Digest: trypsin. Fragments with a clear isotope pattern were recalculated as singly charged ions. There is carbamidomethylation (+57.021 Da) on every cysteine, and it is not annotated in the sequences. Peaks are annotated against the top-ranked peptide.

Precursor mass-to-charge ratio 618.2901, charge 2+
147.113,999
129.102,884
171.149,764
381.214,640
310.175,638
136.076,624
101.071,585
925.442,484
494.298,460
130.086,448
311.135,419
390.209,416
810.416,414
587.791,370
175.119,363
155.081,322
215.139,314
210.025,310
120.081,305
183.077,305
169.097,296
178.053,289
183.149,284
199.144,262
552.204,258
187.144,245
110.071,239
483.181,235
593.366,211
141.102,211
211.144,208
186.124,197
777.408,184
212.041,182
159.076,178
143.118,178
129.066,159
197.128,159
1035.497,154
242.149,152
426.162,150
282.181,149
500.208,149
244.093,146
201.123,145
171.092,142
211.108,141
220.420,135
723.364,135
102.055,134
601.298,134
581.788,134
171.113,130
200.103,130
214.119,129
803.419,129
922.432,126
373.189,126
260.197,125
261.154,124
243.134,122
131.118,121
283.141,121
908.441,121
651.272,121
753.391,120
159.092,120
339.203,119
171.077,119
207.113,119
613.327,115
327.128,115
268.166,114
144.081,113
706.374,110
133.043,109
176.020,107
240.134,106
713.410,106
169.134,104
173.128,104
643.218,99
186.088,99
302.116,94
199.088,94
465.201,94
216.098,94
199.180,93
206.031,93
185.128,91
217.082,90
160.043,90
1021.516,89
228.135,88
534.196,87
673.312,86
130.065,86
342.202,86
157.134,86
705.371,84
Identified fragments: y1 +K 147.113, y2 +Y 310.175, y3 +A 381.214, y4 +L 494.298, y5 +V 593.366, y6 +C 753.391, y7 +G 810.416, y8 +D 925.442, b2 +(-17.03)-QA 183.077, b3 +Q 311.135, b4 +D 426.162, b5 +G 483.181, b6 +C 643.218, y1-H2O 129.102, y1-NH3 130.086, y9-H2O 1035.497, a2 155.081, a3 283.141, internal CVL 373.189, Q immonium 101.071, C(cam) immonium 133.043, Y immonium 136.076
Match: (-17.03)-QAQDGCVLAYK, probability 0.99
Modifications: cyclisation to pyroglutamate on the N-terminus
Calculated mass: 1234.5652 Da
Intensity explained: 40%
Cleavages seen: 9 of 10
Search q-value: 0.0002
Order not fixed by the main ion series: Q1-A2